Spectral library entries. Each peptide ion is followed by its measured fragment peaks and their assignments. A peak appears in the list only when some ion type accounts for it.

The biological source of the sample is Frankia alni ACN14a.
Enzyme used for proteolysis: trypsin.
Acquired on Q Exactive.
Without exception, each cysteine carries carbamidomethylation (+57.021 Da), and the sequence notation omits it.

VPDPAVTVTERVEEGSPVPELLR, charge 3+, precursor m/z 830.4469
1. 175.119 / 5 <y1>
2. 185.092 / 9 <internal SP>
3. 197.128 / 9 <b2>
4. 213.087 / 36 <internal PD>
5. 268.166 / 9 <internal PAV>
6. 284.124 / 7 <internal DPA>
7. 312.155 / 16 <b3>
8. 369.214 / 2 <internal PAVT>
9. 381.176 / 8 <internal PDPA>
10. 401.287 / 4 <y3>
11. 452.249 / 4 <a5>
12. 480.245 / 9 <b5>
13. 579.314 / 3 <b6>
14. 627.382 / 14 <y5>
15. 726.731 / 12 <y20^3+>
16. 740.910 / 5 <y13^2+>
17. 797.424 / 6 <y22^3+>
18. 805.429 / 3 <y14^2+>
19. 805.931 / 3 <y14^2+ isotope>
20. 823.504 / 13 <y7>
21. 855.954 / 17 <y15^2+>
22. 905.489 / 17 <y16^2+>
23. 947.011 / 2 <y17-H2O^2+>
24. 956.014 / 69 <y17^2+>
25. 967.555 / 9 <y9>
26. 1005.547 / 37 <y18^2+>
27. 1041.065 / 20 <y19^2+>
28. 1080.591 / 3 <y20-H2O^2+>
29. 1089.593 / 100 <y20^2+>
30. 1096.597 / 5 <y10>
31. 1147.112 / 37 <y21^2+>
32. 1195.639 / 11 <y22^2+>
Match probability: 99%

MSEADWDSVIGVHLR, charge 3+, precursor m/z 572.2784
1. 159.092 / 37 <imm W>
2. 175.119 / 41 <y1>
3. 189.087 / 13 <internal SE-CO>
4. 191.085 / 26 <a2>
5. 201.069 / 13 <b2-H2O>
6. 217.082 / 27 <internal SE>
7. 219.080 / 17 <b2>
8. 237.135 / 11 <internal VH>
9. 274.120 / 13 <internal DW-CO>
10. 288.118 / 11 <internal SEA>
11. 288.203 / 20 <y2>
12. 302.112 / 20 <internal DW>
13. 330.111 / 13 <b3-H2O>
14. 347.722 / 15 <y6^2+>
15. 425.262 / 33 <y3>
16. 524.331 / 11 <y4>
17. 581.352 / 100 <y5>
18. 694.437 / 83 <y6>
19. 793.508 / 21 <y7>
20. 880.536 / 41 <y8>
21. 995.564 / 41 <y9>
Match probability: 99%